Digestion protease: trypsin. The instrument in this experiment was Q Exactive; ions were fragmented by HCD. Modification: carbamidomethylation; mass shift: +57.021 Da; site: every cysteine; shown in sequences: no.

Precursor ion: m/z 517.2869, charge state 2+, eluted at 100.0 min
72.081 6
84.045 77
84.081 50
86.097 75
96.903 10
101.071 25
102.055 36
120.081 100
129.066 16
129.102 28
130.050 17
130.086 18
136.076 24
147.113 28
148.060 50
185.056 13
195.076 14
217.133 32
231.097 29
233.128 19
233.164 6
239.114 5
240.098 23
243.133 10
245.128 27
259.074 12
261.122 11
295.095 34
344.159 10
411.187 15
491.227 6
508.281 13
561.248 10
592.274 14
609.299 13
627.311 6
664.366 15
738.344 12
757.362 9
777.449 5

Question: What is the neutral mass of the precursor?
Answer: That works out to 1032.559 Da: (m/z − 1.00728) × 2.

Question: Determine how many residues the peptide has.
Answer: Its length is 8 residues.

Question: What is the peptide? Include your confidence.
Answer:
1. QQIEQFIK (firm)

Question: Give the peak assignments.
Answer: 84.045 [immonium E-18], 84.081 [immonium K-17], 86.097 [immonium L/I], 101.071 [a1], 102.055 [immonium E], 120.081 [immonium F], 129.102 [y1-18], 130.086 [y1-17], 147.113 [y1], 239.114 [b2-18], 240.098 [b2-17], 508.281 [precursor-18^2], 609.299 [b5-18], 627.311 [b5], 664.366 [y5], 757.362 [b6-17], 777.449 [y6]

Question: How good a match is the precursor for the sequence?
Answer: The calculated value is m/z 517.2875, and the resulting error is -1.1 ppm.